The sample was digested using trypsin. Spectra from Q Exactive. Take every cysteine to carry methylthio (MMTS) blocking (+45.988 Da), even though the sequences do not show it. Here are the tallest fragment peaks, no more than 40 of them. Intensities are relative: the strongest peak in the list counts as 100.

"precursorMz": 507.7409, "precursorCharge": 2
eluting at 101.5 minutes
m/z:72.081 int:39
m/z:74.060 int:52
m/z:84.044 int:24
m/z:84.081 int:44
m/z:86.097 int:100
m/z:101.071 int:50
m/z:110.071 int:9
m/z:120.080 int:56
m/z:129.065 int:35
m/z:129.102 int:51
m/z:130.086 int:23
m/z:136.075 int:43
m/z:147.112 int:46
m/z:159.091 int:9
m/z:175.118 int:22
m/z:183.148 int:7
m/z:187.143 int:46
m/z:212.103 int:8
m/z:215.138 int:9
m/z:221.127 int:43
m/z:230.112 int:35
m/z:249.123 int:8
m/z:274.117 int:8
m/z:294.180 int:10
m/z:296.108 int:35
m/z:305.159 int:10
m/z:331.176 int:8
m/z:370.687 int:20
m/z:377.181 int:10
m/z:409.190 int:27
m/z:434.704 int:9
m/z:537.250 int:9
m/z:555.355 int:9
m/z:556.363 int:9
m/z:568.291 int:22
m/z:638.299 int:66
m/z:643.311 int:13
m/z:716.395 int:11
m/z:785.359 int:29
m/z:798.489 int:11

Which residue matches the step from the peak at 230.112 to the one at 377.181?
The gap equals 147.069 and corresponds to phenylalanine (F), which has a residue mass of 147.068.

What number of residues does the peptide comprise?
Residue count: 9.

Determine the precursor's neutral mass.
The neutral mass is 1013.467 Da, from (m/z − 1.00728) × 2.

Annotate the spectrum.
147.112 -> y1, 296.108 -> y2, 409.190 -> y3, 537.250 -> y4, 638.299 -> y5, 785.359 -> y6, 129.065 -> b2, 230.112 -> b3, 377.181 -> b4, 129.102 -> y1-H2O, 130.086 -> y1-NH3, 434.704 -> y7-H2O^2, 212.103 -> b3-H2O, 101.071 -> a2, 221.127 -> int TF-CO, 249.123 -> int TF, 74.060 -> T immonium, 84.044 -> Q-NH3 immonium, 84.081 -> K-NH3 immonium, 86.097 -> L/I immonium, 120.080 -> F immonium

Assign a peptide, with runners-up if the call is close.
{"GATFTQICK": "99%"}

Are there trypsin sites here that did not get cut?
No missed sites.